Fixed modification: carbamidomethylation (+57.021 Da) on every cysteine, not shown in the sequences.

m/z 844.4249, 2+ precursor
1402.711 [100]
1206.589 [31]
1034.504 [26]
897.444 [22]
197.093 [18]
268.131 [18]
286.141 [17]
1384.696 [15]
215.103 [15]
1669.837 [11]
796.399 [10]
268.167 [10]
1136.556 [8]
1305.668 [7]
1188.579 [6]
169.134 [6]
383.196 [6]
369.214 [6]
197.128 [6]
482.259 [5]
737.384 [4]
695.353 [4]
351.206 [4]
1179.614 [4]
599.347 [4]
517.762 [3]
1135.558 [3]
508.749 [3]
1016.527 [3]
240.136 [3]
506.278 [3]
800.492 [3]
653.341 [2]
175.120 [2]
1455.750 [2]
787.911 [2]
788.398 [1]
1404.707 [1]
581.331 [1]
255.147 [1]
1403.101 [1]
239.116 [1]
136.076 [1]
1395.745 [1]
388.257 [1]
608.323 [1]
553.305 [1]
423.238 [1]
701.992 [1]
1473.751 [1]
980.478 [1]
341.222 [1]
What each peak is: 175.120 -> y1 +R, 423.238 -> y3 +TF, 608.323 -> y5 +NA, 695.353 -> y6 +S, 796.399 -> y7 +T, 897.444 -> y8 +T, 1034.504 -> y9 +H, 517.762 -> y9^2, 1135.558 -> y10 +T, 1206.589 -> y11 +A, 1305.668 -> y12 +V, 653.341 -> y12^2, 1402.711 -> y13 +P, 1473.751 -> y14 +A, 737.384 -> y14^2, 787.911 -> y15^2 +T, 215.103 -> b2 +(+42.01)-AT, 286.141 -> b3 +A, 383.196 -> b4 +P, 482.259 -> b5 +V, 553.305 -> b6 +A, 508.749 -> y9-H2O^2, 1188.579 -> y11-H2O, 1384.696 -> y13-H2O, 1455.750 -> y14-H2O, 197.093 -> b2-H2O, 268.131 -> b3-H2O, 169.134 -> int(PV-CO), 197.128 -> int(PV), 239.116 -> int(TH), 268.167 -> int(APV), 369.214 -> int(TAPV), 506.278 -> int(PVATH)
Top hit: (+42.01)-ATAPVATHTTSNATFR
Probability: 0.99
Modified residues: acetylation on the N-terminus
Formula: C72H114N22O25
Calculated mass: 1686.8325 Da
Error: +1.6 ppm
Intensity explained: 88%
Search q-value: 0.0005
Source protein: T-complex protein 1 subunit delta (SMACR_00605, A0A8S8ZHD3)
Residues: 2-17
Protein's organism: Sordaria macrospora
Neutral mass: 1686.835 Da
Order not fixed by the main ion series: N12-A13, T14-F15

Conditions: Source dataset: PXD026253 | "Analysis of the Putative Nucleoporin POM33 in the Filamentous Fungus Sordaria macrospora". Organism(s): Sordaria macrospora. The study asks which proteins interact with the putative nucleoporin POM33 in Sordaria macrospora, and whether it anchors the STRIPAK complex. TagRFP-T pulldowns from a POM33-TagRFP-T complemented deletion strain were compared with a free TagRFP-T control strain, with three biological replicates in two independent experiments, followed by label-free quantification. Sample details: material: mycelium; medium: biomalt maize medium (BMM), liquid; time: 3 days growth; extract: anti-TagRFP-T pulldown, in-gel tryptic digest. Proteolysis was carried out with trypsin. For these measurements the instrument was Q Exactive HF. Fragment peaks have been charge-reduced to 1+ wherever their charge could be determined.